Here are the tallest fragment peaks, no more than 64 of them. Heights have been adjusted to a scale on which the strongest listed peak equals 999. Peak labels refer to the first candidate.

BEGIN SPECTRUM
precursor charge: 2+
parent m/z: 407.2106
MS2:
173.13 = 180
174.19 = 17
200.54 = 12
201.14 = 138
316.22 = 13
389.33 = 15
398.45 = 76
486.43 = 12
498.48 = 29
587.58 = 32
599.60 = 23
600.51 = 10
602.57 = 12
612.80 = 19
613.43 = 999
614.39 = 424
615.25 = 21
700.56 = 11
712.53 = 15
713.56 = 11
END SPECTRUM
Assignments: 613.43 y5 | 614.39 y5 M+1 | 173.13 a2 | 201.14 b2 | 398.45 parent-H2O^2 | 498.48 y4
Proposed peptide: TVDGFFK [good]
Modifications: none; Molecular formula: C39H56N8O11; Calculated mass: 812.4069 Da; Share of listed intensity explained: 89%; Bonds covered: 2 of 6; Protein: Uncharacterized protein (SELMODRAFT_141946, D8QWX3); Organism: Selaginella moellendorffii; Measured neutral mass: 812.407 Da; Residues whose order the peaks leave open: T1-V2, G4-K7

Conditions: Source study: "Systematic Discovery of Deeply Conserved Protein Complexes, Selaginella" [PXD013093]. Organism: Selaginella moellendorffii. The protease used was trypsin. Which instrument? Orbitrap Fusion Lumos. The fragment scans are low resolution (about ±0.5 m/z).